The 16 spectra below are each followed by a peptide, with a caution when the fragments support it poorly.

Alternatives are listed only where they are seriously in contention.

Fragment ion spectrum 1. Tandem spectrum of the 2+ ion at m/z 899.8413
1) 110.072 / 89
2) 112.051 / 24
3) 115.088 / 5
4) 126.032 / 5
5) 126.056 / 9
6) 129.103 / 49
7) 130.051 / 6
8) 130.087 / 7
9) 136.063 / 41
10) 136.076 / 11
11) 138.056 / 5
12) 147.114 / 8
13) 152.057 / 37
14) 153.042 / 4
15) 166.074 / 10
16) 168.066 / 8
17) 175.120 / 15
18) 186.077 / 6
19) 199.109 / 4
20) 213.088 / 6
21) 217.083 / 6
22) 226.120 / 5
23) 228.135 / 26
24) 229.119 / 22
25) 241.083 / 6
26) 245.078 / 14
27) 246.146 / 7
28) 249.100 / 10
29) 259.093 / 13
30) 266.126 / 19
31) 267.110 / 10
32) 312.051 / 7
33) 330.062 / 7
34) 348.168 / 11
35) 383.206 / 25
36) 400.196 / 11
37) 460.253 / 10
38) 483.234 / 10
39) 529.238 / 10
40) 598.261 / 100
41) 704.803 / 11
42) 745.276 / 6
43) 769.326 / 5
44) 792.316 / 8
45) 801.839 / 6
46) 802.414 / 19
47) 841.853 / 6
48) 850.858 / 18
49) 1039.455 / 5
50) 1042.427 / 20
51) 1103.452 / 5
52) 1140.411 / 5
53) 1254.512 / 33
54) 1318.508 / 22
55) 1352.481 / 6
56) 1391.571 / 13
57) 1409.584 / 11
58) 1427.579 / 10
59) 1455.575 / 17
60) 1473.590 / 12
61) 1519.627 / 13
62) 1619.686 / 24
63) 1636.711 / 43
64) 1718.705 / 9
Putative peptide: DAGRES(+79.97)PTMDM(+15.99)EHQV (prob. 99%)
Protein's organism: Exaiptasia diaphana | Residues whose order the peaks leave open: D1-R4, P7-D10, M11-E12, Q14-V15
Assigned peaks: {"immonium H": 110.072, "y2-H2O": 228.135, "y2-NH3": 229.119, "y2": 246.146, "y3": 383.206, "b4": 400.196, "b5": 529.238, "b6-H3PO4": 598.261, "b14-H3PO4^2+": 792.316, "prec-H3PO4^2+": 850.858, "y9-CH4SO": 1039.455, "b10-H3PO4": 1042.427, "y9": 1103.452, "b10": 1140.411, "b12-H3PO4": 1318.508, "b12-CH4SO": 1352.481, "b13-H3PO4": 1455.575}

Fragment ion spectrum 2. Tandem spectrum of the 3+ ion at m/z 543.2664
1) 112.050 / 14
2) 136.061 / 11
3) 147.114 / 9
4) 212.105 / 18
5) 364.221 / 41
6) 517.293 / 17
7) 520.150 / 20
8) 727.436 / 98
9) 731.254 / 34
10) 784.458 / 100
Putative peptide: S(+79.97)HSQPNIGPILEQK (prob. 65%); alternatively SHS(+79.97)QPNIGPILEQK (prob. 25%)
The peaks do not settle the modification site.
Assigned peaks for the leading candidate: {"y1": 147.114, "internal PN": 212.105, "y6^2+": 364.221, "y4": 517.293, "b4": 520.150, "y6": 727.436, "b6": 731.254, "y7": 784.458}

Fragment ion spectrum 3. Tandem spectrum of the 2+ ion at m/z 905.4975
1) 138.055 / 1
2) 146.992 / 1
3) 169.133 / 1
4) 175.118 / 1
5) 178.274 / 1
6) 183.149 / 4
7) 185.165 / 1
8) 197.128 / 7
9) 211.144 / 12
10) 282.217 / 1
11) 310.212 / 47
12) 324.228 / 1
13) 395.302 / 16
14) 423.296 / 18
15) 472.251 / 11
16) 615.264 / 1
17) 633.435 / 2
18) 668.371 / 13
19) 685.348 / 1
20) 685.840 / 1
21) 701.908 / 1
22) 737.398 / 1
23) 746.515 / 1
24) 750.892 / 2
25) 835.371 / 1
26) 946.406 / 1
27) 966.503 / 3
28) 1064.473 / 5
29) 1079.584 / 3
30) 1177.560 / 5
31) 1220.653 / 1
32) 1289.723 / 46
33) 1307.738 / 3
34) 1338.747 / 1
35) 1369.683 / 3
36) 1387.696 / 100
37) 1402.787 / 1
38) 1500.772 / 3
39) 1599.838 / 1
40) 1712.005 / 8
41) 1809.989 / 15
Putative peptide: LPVIPILTQS(+79.97)PVPAER (prob. 99%)
Residues whose order the peaks leave open: L1-P2, P5-I6, T8-Q9, P11-V12, P13-E15
Assigned peaks: {"internal PV-CO": 169.133, "y1": 175.118, "a2": 183.149, "internal PV": 197.128, "b2": 211.144, "a3": 282.217, "b3": 310.212, "internal IPI": 324.228, "a4": 395.302, "b4": 423.296, "y4": 472.251, "b6": 633.435, "y6": 668.371, "y12-H2O^2+": 685.348, "y12-NH3^2+": 685.840, "y13-H3PO4^2+": 701.908, "y7-H3PO4": 737.398, "b7": 746.515, "y13^2+": 750.892, "y7": 835.371, "y8-NH3": 946.406, "y9-H3PO4": 966.503, "y9": 1064.473, "y10-H3PO4": 1079.584, "y10": 1177.560, "y12-H3PO4": 1289.723, "b12": 1338.747, "y12-H2O": 1369.683, "y12": 1387.696, "y13": 1500.772, "y14": 1599.838, "prec": 1809.989}

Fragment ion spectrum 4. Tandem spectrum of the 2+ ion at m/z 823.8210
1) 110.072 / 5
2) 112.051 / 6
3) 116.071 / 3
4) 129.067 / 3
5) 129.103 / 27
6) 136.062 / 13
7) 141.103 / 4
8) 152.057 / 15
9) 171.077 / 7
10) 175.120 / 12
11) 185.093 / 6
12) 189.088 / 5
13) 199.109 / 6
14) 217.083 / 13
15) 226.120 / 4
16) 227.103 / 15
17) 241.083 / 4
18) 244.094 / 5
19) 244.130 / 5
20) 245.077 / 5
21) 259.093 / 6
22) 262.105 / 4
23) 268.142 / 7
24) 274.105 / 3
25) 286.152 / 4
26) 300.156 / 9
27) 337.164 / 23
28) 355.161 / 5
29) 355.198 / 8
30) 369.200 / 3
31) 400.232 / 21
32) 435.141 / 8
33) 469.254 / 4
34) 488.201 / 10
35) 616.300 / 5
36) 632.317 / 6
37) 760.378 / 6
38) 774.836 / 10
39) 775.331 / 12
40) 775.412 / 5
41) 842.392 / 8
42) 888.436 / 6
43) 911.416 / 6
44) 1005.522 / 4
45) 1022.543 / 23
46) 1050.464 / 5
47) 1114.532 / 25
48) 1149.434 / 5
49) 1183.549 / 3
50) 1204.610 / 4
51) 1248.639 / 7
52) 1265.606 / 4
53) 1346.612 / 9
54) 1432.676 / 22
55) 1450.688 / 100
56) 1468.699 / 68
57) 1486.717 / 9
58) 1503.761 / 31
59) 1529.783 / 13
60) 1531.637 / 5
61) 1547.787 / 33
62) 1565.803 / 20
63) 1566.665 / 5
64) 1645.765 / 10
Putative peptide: (-17.03)-QRS(+79.97)PEQQYS(+79.97)PQR (prob. 99%)
Protein's organism: Exaiptasia diaphana | Residues whose order the peaks leave open: Q1-R2, P4-S9, P10-Q11
Assigned peaks: {"y1": 175.120, "b2": 268.142, "y2-NH3": 286.152, "b3-H3PO4": 337.164, "y3": 400.232, "b3": 435.141, "y4-H3PO4": 469.254, "y5-H3PO4": 632.317, "y6-H3PO4": 760.378, "prec-H3PO4^2+": 774.836, "prec-H3PO4^2+ iso1": 775.331, "y7-H3PO4": 888.436, "y9-H3PO4": 1114.532, "b9-H3PO4": 1149.434}

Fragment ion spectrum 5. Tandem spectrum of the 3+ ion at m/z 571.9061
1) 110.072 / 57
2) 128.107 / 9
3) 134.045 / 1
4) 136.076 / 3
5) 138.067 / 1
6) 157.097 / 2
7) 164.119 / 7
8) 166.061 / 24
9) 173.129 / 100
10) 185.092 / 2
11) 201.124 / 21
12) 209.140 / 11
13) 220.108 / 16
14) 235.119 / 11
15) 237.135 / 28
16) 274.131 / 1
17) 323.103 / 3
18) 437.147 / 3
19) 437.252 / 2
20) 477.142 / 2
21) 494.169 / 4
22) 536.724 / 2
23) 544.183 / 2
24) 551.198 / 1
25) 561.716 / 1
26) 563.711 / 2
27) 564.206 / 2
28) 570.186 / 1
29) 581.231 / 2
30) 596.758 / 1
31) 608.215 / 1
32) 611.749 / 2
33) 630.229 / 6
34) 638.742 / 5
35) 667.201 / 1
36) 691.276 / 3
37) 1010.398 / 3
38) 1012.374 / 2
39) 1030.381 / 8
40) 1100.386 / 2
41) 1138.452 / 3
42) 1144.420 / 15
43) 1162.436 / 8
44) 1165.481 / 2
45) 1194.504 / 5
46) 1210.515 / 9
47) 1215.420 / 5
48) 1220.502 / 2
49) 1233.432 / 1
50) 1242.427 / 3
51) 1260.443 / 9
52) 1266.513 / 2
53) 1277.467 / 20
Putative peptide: TVSLDMSGVGMS(+79.97)FM(+15.99)R (prob. 20%); alternatively TVSLDMS(+79.97)GVGM(+15.99)SFMR (prob. 15%); alternatively TVSLDMS(+79.97)GVGMSFM(+15.99)R (prob. 15%)
The peaks do not settle the modification site.
Assigned peaks for the leading candidate: {"a2": 173.129, "b2": 201.124, "y3^2+": 235.119}

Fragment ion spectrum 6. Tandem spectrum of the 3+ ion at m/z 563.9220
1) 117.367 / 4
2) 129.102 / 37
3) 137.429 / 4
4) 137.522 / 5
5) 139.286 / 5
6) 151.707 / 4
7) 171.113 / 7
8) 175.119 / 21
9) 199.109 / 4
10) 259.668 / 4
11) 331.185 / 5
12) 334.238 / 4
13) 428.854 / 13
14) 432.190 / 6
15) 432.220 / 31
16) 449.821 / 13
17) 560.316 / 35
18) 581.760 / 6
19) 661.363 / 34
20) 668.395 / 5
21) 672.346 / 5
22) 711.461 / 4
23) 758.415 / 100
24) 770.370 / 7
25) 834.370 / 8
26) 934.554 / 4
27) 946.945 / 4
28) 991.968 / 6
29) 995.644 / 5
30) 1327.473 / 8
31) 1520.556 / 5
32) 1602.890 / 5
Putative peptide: KSM(+15.99)S(+79.97)LSSDPTKQER (prob. 30%); alternatively KSM(+15.99)SLS(+79.97)SDPTKQER (prob. 20%); alternatively KSM(+15.99)SLSS(+79.97)DPTKQER (prob. 20%); alternatively KS(+79.97)M(+15.99)SLSSDPTKQER (prob. 15%)
The peaks do not settle the modification site.
Assigned peaks for the leading candidate: {"y1": 175.119, "b2-NH3": 199.109, "y5^2+": 331.185, "b4-H3PO4": 432.190, "y3": 432.220, "y4": 560.316, "y5": 661.363, "y6": 758.415, "b8-H3PO4": 834.370}

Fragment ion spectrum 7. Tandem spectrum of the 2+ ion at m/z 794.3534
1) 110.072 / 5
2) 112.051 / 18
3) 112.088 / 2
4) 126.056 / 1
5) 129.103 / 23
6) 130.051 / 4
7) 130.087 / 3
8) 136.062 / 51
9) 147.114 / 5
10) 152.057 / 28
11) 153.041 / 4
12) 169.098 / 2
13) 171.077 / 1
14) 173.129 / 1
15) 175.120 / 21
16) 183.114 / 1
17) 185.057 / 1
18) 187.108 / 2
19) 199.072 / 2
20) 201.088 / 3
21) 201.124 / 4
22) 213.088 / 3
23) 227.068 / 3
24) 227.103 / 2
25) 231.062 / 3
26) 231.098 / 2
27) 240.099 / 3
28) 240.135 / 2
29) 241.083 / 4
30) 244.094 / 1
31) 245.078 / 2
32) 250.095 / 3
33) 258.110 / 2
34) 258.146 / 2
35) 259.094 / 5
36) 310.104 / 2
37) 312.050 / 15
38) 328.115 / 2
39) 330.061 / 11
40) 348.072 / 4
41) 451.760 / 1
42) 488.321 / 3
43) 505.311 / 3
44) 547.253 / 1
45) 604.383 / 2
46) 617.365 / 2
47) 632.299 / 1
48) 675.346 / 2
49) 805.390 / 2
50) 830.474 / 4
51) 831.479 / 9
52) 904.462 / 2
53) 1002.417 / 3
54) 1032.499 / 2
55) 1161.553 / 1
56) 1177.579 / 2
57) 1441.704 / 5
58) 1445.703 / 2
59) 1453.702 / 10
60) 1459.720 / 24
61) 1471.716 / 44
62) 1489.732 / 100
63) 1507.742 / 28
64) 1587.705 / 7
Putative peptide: RSS(+79.97)TNSEEEITVR (prob. 35%); alternatively RS(+79.97)STNSEEEITVR (prob. 30%); alternatively RSSTNS(+79.97)EEEITVR (prob. 15%); alternatively RSST(+79.97)NSEEEITVR (prob. 5%)
The peaks do not settle the modification site.
Assigned peaks for the leading candidate: {"immonium R-NH3": 112.088, "y1": 175.120, "y4": 488.321, "y5": 617.365, "b9-H3PO4": 1002.417, "y10": 1177.579, "prec": 1587.705}

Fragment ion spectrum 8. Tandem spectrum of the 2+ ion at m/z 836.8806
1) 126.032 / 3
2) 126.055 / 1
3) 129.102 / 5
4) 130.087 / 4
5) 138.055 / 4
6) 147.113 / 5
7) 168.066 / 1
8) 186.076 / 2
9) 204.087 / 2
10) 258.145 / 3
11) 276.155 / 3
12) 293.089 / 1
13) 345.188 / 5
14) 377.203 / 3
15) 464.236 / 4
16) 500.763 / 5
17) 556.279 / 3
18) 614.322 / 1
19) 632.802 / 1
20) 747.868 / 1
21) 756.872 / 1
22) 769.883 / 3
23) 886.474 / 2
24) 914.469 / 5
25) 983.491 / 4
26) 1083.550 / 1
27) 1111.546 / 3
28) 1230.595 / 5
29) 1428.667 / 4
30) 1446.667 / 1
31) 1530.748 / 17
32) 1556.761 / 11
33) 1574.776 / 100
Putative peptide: TSRPATSGGVS(+79.97)QSTEK (prob. 95%)
Protein's organism: Exaiptasia diaphana | Residues whose order the peaks leave open: T1-R3, P4-T6, S7-V10, S11-Q12
Assigned peaks: {"y1-H2O": 129.102, "y1-NH3": 130.087, "y1": 147.113, "y2-H2O": 258.145, "y2": 276.155, "b3": 345.188, "y3": 377.203, "y4": 464.236, "b12-H3PO4^2+": 556.279, "b6": 614.322, "a10": 886.474, "b10": 914.469, "b11-H3PO4": 983.491, "b12-H3PO4": 1111.546, "y13-H3PO4": 1230.595, "b15-H3PO4": 1428.667}

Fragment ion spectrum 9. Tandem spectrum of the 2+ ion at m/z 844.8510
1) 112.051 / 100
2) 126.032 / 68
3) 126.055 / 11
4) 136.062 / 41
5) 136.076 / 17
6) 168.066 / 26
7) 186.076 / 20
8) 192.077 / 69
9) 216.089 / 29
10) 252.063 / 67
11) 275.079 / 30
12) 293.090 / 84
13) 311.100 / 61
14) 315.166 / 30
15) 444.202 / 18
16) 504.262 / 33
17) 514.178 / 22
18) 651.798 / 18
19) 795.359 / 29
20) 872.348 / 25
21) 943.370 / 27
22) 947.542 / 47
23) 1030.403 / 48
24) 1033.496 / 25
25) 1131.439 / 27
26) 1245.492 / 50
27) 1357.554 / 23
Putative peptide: SNIENTSASNS(+79.97)PTMR (prob. 85%); alternatively SNIENTSAS(+79.97)NSPTMR (prob. 15%)
The peaks do not settle the modification site.
Protein's organism: Exaiptasia diaphana | Residues whose order the peaks leave open: S1-I3, A8-S11, P12-R15
Assigned peaks for the leading candidate: {"b3": 315.166, "b4": 444.202, "y4": 504.262, "y8": 943.370, "y9": 1030.403, "y10": 1131.439, "y11": 1245.492}

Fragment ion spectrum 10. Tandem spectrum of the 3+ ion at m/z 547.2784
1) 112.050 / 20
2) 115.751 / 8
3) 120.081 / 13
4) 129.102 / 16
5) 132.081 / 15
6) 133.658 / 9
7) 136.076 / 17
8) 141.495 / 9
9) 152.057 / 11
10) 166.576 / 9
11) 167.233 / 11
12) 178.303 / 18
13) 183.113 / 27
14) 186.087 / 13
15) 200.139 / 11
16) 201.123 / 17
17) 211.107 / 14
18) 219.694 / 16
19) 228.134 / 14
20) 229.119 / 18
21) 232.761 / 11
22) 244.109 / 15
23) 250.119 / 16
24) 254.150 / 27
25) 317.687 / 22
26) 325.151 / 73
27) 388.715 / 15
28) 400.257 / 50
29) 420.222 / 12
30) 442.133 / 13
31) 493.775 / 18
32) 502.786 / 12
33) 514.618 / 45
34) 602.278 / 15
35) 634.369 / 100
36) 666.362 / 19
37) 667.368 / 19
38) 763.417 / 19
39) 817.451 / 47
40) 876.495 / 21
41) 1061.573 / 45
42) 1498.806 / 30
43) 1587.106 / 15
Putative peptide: AS(+79.97)LNLGQLEPHPVGK (prob. 99%)
Protein's organism: Exaiptasia diaphana | Residues whose order the peaks leave open: A1-L5, P10-H11, P12-K15
Assigned peaks: {"y1-H2O": 129.102, "internal GQ": 186.087, "internal LN-CO": 200.139, "internal LN": 228.134, "b3-H3PO4": 254.150, "y6^2+": 317.687, "y4": 400.257, "y9-H2O^2+": 493.775, "y9^2+": 502.786, "prec-H3PO4^3+": 514.618, "y6": 634.369, "b7-H3PO4": 666.362, "y7": 763.417, "y8": 876.495, "y10": 1061.573}

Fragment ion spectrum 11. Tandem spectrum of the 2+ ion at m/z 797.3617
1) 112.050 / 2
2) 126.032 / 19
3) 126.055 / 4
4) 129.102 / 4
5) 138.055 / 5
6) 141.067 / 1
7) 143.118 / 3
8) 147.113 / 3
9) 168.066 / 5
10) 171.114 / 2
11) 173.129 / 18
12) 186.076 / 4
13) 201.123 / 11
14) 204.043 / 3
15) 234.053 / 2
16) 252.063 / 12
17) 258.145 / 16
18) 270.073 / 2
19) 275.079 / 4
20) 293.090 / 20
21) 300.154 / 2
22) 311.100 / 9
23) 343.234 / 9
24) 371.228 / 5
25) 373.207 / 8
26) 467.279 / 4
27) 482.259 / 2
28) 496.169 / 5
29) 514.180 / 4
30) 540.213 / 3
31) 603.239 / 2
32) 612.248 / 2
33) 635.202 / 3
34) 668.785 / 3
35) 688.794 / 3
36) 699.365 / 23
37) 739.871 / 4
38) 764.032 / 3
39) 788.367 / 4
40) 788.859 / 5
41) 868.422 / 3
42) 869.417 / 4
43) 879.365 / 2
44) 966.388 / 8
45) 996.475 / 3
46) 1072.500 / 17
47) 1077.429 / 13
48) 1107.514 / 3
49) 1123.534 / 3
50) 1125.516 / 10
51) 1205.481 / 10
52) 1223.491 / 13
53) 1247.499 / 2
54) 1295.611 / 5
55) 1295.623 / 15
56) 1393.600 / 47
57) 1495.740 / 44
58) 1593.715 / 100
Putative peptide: TVGIEQSTTHS(+79.97)PEK (prob. 95%)
Protein's organism: Exaiptasia diaphana | Residues whose order the peaks leave open: T1-V2, E5-Q6, T8-H10, P12-E13
Assigned peaks: {"y1-H2O": 129.102, "y1": 147.113, "a2": 173.129, "b2": 201.123, "b3": 258.145, "internal GIE": 300.154, "a4": 343.234, "b4": 371.228, "y3": 373.207, "b5-H2O": 482.259, "y4": 540.213, "y10-H2O^2+": 603.239, "y10^2+": 612.248, "y11^2+": 668.785, "y12-NH3^2+": 688.794, "prec-H2O^2+": 788.367, "y8-H3PO4": 868.422, "y7": 879.365, "y8": 966.388, "y9-H3PO4": 996.475, "y9-NH3": 1077.429, "b11-H3PO4": 1123.534, "y10-H3PO4": 1125.516, "y10-H2O": 1205.481, "y10": 1223.491, "y12-H3PO4": 1295.623, "y12": 1393.600, "prec": 1593.715}

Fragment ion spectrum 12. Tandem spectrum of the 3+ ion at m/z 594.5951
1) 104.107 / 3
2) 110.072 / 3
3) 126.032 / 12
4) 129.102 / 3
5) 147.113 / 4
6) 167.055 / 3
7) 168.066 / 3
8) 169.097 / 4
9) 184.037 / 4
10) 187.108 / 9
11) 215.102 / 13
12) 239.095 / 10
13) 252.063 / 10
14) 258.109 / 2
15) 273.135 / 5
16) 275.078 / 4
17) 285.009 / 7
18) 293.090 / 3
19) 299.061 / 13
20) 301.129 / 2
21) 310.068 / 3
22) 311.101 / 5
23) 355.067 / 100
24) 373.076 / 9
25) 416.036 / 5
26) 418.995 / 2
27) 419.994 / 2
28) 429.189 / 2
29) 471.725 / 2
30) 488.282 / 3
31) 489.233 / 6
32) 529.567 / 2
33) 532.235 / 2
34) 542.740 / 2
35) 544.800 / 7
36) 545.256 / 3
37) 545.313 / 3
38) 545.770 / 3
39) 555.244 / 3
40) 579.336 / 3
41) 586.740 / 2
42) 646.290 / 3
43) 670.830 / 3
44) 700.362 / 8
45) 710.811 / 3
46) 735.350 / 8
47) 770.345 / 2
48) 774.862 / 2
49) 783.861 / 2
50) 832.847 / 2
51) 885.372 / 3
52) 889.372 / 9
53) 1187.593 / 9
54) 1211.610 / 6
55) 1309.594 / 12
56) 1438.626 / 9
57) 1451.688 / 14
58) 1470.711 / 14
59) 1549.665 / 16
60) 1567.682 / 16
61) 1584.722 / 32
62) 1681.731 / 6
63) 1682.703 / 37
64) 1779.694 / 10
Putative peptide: VDEEGRTQS(+79.97)PDQNVK (prob. 95%)
Residues whose order the peaks leave open: G5-S9, P10-D11, Q12-V14
Assigned peaks: {"y1-H2O": 129.102, "y1": 147.113, "a2": 187.108, "b2": 215.102, "y4": 488.282, "y11-H2O^2+": 646.290, "y12-H3PO4^2+": 670.830, "y6": 700.362, "y12-H2O^2+": 710.811, "y13-H3PO4^2+": 735.350, "y14-H2O^2+": 832.847, "y11-H3PO4": 1211.610, "y11": 1309.594, "y12": 1438.626, "y13-H2O": 1549.665, "y13": 1567.682, "y14-H3PO4": 1584.722, "y14": 1682.703}

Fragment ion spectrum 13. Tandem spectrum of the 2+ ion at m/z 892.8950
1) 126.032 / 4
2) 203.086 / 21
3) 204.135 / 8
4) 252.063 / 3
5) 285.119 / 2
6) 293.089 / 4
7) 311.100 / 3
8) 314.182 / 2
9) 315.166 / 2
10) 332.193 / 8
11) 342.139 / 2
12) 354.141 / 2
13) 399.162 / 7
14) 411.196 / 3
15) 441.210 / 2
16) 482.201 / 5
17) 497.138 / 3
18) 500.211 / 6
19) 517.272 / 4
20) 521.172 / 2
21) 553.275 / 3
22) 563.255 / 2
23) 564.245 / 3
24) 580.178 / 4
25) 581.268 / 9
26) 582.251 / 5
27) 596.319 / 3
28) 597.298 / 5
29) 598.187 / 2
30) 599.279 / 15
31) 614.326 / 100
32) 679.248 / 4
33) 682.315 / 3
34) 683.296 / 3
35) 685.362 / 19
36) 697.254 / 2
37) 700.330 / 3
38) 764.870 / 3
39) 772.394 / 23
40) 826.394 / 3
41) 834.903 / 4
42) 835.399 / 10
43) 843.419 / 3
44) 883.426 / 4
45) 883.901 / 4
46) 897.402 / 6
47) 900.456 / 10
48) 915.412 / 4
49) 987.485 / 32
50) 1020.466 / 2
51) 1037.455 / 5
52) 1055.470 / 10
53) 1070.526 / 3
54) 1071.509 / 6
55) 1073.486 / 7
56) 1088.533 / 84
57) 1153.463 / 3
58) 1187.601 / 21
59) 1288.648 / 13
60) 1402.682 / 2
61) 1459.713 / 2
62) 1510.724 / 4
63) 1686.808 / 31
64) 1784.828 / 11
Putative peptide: SAS(+79.97)GNTVTSQSAPGQQGK (prob. 90%); alternatively S(+79.97)ASGNTVTSQSAPGQQGK (prob. 5%)
The peaks do not settle the modification site.
Residues whose order the peaks leave open: S1-S3, G14-Q15, G17-K18
Assigned peaks for the leading candidate: {"y2": 204.135, "b4-H3PO4": 285.119, "y3-H2O": 314.182, "y3-NH3": 315.166, "y3": 332.193, "b5-H3PO4": 399.162, "internal PGQQ": 411.196, "b5": 497.138, "b6-H3PO4": 500.211, "y5": 517.272, "b6-H2O": 580.178, "y6-NH3": 597.298, "b6": 598.187, "b7-H3PO4": 599.279, "y6": 614.326, "b7-H2O": 679.248, "y7": 685.362, "b7": 697.254, "b8-H3PO4": 700.330, "y16-H3PO4^2+": 764.870, "y8": 772.394, "y9-NH3": 883.426, "y9": 900.456, "b10-H3PO4": 915.412, "y10": 987.485, "y11-H2O": 1070.526, "y11-NH3": 1071.509, "b12-H3PO4": 1073.486, "y11": 1088.533, "y12": 1187.601, "y13": 1288.648, "y14": 1402.682, "y15": 1459.713}

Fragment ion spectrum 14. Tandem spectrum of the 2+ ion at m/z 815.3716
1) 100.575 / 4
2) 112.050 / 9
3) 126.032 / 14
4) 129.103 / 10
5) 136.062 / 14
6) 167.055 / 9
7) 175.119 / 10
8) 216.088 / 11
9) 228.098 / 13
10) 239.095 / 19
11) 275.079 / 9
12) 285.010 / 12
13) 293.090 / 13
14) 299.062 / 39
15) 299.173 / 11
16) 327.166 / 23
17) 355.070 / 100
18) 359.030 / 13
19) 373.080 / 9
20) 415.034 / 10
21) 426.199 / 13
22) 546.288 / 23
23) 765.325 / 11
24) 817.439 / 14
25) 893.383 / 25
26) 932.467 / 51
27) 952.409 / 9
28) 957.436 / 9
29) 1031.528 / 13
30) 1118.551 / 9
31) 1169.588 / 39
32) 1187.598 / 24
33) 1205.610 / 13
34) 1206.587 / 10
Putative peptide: ASS(+79.97)VSSVDTAVLEER (prob. 55%); alternatively AS(+79.97)SVSSVDTAVLEER (prob. 35%); alternatively ASSVS(+79.97)SVDTAVLEER (prob. 10%)
The peaks do not settle the modification site.
Protein's organism: Exaiptasia diaphana
Assigned peaks for the leading candidate: {"y1": 175.119, "b3-H3PO4": 228.098, "b4-H3PO4": 327.166, "y4": 546.288, "y7": 817.439, "y8": 932.467, "y9": 1031.528, "y11-H2O": 1187.598, "y11": 1205.610}

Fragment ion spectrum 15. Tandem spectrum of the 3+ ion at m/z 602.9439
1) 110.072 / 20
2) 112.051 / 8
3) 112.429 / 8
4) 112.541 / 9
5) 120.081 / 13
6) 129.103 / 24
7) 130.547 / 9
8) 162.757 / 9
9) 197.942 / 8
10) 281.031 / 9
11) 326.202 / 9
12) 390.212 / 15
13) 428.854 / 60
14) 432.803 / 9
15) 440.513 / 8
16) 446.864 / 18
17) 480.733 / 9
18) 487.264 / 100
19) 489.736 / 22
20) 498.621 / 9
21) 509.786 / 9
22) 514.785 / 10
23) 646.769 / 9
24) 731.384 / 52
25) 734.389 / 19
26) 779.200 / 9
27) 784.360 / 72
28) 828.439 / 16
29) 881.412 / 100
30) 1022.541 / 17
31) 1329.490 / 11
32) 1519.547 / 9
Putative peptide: GS(+79.97)DTSTRPPPPFPGASR (prob. 85%)
Protein's organism: Exaiptasia diaphana | Residues whose order the peaks leave open: G1-D3, T4-R7, P11-F12, G14-R17
Assigned peaks: {"immonium F": 120.081, "y4": 390.212, "y5": 487.264, "b10-H3PO4^2+": 489.736, "y7": 731.384, "y14^2+": 734.389, "b8-H3PO4": 784.360, "y8": 828.439, "b9-H3PO4": 881.412, "y10": 1022.541}

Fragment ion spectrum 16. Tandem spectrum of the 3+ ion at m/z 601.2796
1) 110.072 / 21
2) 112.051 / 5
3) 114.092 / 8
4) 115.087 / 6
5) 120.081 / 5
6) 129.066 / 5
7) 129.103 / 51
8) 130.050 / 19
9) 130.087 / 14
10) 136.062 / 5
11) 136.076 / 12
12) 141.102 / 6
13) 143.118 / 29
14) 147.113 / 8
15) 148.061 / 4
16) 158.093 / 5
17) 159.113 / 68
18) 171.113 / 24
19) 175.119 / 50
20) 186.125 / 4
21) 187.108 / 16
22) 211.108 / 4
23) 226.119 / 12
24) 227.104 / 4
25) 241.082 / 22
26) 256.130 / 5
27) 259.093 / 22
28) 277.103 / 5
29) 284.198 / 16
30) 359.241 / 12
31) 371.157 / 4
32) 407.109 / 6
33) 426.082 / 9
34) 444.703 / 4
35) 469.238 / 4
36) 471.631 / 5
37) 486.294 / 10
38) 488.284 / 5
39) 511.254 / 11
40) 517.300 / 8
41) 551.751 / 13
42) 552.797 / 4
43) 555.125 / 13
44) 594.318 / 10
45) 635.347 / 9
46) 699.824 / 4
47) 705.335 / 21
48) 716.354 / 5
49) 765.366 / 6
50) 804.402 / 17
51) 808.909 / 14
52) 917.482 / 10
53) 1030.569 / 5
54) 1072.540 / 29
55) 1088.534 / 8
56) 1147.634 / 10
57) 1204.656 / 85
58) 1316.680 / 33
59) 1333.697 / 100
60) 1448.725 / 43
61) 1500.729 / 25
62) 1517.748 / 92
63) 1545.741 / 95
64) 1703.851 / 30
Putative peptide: SVS(+79.97)DEGNKNRFEAIR (prob. 98%)
Protein's organism: Exaiptasia diaphana | Residues whose order the peaks leave open: S1-V2, K8-R10, A13-I14
Assigned peaks: {"immonium F": 120.081, "y1-NH3": 158.093, "a2": 159.113, "y1": 175.119, "b2": 187.108, "b3-H3PO4": 256.130, "y3": 359.241, "b4-H3PO4": 371.157, "y4": 488.284, "y8^2+": 517.300, "y10-NH3^2+": 594.318, "y5": 635.347, "y12-NH3^2+": 716.354, "b14-H3PO4^2+": 765.366, "y14-H3PO4^2+": 808.909, "y9": 1147.634, "y10": 1204.656, "y11-NH3": 1316.680, "y11": 1333.697, "y12": 1448.725, "y13-H3PO4": 1517.748}

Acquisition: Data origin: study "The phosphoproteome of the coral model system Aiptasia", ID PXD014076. Species of origin: Exaiptasia diaphana. Urea lysis, FASP trypsin/Lys-C digestion, high pH reversed-phase fractionation, TiO2 phosphopeptide enrichment, nanoLC on C18 with Q Exactive HF (DDA) or Orbitrap Fusion Lumos (DIA). The digesting enzyme was trypsin. Where isotope peaks gave a fragment's charge, it was converted to its singly charged m/z.